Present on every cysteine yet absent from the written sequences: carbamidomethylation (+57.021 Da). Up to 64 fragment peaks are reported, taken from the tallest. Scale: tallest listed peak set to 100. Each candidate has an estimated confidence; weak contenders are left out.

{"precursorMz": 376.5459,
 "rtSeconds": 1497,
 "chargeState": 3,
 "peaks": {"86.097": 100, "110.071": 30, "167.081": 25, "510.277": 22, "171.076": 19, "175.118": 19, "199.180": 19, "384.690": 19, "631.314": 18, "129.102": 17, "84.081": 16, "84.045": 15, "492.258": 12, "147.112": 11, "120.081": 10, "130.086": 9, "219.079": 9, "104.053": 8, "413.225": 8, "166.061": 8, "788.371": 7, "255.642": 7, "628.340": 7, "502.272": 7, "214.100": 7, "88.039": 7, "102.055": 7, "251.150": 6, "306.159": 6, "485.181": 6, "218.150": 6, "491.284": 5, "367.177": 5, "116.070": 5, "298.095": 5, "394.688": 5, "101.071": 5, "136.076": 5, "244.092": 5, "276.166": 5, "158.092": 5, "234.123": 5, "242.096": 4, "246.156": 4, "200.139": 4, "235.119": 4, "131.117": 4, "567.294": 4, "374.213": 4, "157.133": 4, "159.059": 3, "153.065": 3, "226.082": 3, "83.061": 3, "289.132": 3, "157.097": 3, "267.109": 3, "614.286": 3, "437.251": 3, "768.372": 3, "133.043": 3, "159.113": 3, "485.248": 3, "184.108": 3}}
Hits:
  IIICHSSVAK (secure)
Formula: C49H86N14O14S; Calculated monoisotopic mass: 1126.6169 Da; Mass error: -0.9 ppm; Explained intensity: 42%; Bond coverage: 6 of 9; Precursor neutral mass: 1126.616 Da; Order taken from the database: none
Ion assignments:
86.097	imm. L/I
110.071	imm. H
199.180	a2
129.102	y1-H2O
84.081	imm. K-NH3
147.112	y1
130.086	y1-NH3
788.371	y7
628.340	y6
306.159	y6-NH3 2+
218.150	y2
491.284	y5
394.688	y7 2+
200.139	y2-H2O
133.043	imm. C(cam)
159.113	y3 2+

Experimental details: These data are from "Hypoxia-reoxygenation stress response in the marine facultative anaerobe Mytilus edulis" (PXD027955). The analysed material came from Mytilus edulis. Conditions of this sample: material: digestive gland mitochondria; extract: phosphoprotein enrichment; treatment: hypoxia-reoxygenation (10 min anoxia, 15 min reoxygenation). Enzyme: trypsin. Run on Q Exactive.